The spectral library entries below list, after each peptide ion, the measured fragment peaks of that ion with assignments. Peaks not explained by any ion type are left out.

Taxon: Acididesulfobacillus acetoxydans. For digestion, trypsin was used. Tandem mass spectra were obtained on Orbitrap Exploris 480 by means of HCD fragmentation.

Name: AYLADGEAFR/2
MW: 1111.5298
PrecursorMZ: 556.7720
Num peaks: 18
102.055 3 imm(E)
120.081 4 imm(F)
136.076 45 imm(Y)
157.135 10 int. LA-CO
175.120 14 y_1
185.130 7 int. LA
207.114 76 a_2
235.109 55 b_2
300.158 2 int. LAD
305.163 3 y_2-NH3
348.195 16 b_3
376.203 2 y_3-NH3
393.226 9 y_3
579.291 45 y_5
694.319 54 y_6
747.341 3 y_7-H2O
765.356 100 y_7
878.442 69 y_8
Confidence: probable

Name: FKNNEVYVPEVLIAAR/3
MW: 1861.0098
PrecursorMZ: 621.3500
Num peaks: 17
102.056 14 imm(E)
120.082 42 imm(F)
136.076 84 imm(Y)
175.120 32 y_1
246.158 15 y_2
326.173 15 int. VPE
430.276 22 y_4
434.770 57 y_8 2+
439.258 10 int. PEVL
543.366 27 y_5
642.433 48 y_6
651.818 21 b_11-NH3 2+
732.368 25 b_6
771.477 23 y_7
868.530 100 y_8
895.437 25 b_7
994.511 19 b_8
Confidence: confident

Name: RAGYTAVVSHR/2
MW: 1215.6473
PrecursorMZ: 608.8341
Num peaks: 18
110.072 7 imm(H)
112.088 2 imm(R-NH3)
157.109 6 y_1-H2O
158.094 2 y_1-NH3
175.120 33 y_1
295.153 2 y_2-NH3
498.279 2 y_4
530.782 2 y_10 2+
599.822 26 p-H2O 2+
600.321 100 p-NH3 2+
668.390 3 y_6
719.390 4 b_7
769.438 3 y_7
818.451 5 b_8
905.491 7 b_9
1014.553 7 a_10
1042.544 17 b_10
1060.565 12 y_10
Confidence: confident

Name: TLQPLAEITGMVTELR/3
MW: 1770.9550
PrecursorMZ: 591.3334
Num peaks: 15
101.072 22 imm(Q)
102.055 37 imm(E)
104.054 38 imm(M)
187.146 61 a_2
215.142 33 b_2
288.205 34 y_2
343.198 34 b_3
411.225 38 int. PLAE
417.247 40 y_3
518.299 90 y_4
617.365 82 y_5
748.408 24 y_6
753.413 40 b_7
805.419 100 y_7
906.476 87 y_8
Confidence: confident

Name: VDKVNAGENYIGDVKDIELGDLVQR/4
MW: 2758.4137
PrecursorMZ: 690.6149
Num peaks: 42
101.072 8 imm(Q)
102.056 13 imm(E)
136.076 79 imm(Y)
175.120 26 y_1
186.088 8 int. NA
215.104 9 b_2
228.172 7 int. KV
286.143 24 int. IGD
303.179 23 y_2
325.188 7 b_3-H2O
343.200 13 b_3
357.215 7 int. KDI
402.248 37 y_3
442.271 9 b_4
464.233 12 b_9 2+
515.335 28 y_4
545.766 15 b_10 2+
556.310 10 b_5
627.348 8 b_6
630.363 32 y_5
643.366 27 y_11 2+
687.382 100 y_6
692.899 30 y_12 2+
741.407 7 y_13-H2O 2+
750.408 8 y_13 2+
769.921 9 y_14-H2O 2+
778.923 84 y_14 2+
800.463 42 y_7
813.416 16 b_8
835.463 66 y_15 2+
859.438 9 b_16 2+
912.478 9 y_8-NH3
916.999 13 y_16 2+
917.497 20 y_16 2+ isotope
927.466 38 b_9
929.500 42 y_8
980.494 11 b_18 2+
1042.589 23 y_9
1073.496 8 b_10-NH3
1074.502 9 b_10-NH3 isotope
1090.522 26 b_10
1157.625 43 y_10
Confidence: confident